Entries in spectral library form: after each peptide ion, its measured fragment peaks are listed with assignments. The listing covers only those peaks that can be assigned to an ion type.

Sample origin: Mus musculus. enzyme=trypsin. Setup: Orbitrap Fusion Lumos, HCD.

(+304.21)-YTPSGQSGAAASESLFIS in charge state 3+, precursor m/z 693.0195
(102.055 47) imm E;(120.081 601) imm F;(136.076 85) imm Y;
(186.088 93) internal GQ;(201.123 59) y2-H2O;(216.098 54) internal QS;
(219.134 169) y2;(233.165 132) internal LF-CO;(261.160 102) internal LF;
(305.215 78) whole tag;(370.172 114) internal PSGQ;(468.278 240) b1;
(551.317 83) b2-H2O;(569.327 999) b2;(735.401 56) b4-H2O;
(753.411 273) b4;(810.434 203) b5;(938.491 172) b6;
(1025.526 52) b7;(1153.583 116) b9;(1224.618 84) b10;
(1295.665 56) b11
Certainty: confident

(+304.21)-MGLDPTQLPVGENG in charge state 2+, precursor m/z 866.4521
(101.071 21) imm Q;(159.077 20) internal GE-CO;(169.134 212) internal PV-CO;
(173.056 45) y2-NH3;(187.071 51) internal GE;(190.082 105) y2;
(197.129 126) internal PV;(211.145 23) internal LP;(254.150 96) internal PVG;
(286.140 20) internal GLD;(301.115 43) y3-H2O;(305.215 44) whole tag;
(309.157 46) internal PTQ-H2O;(327.167 62) internal PTQ;(358.136 32) y4-H2O;
(359.120 35) y4-NH3;(376.147 38) y4;(383.193 152) internal GLDP;
(408.261 25) a1;(436.256 100) b1;(475.215 18) y5;
(493.278 71) b2;(497.236 38) internal PVGEN;(554.258 33) y6-H2O;
(555.241 37) y6-NH3;(572.268 280) y6;(578.367 46) a3;
(606.362 142) b3;(685.354 33) y7;(721.389 999) b4;
(818.445 19) b5;(901.479 74) b6-H2O;(919.490 96) b6;
(1019.555 66) a7;(1029.538 64) b7-H2O;(1047.549 254) b7;
(1132.638 33) a8;(1160.632 130) b8
Certainty: confident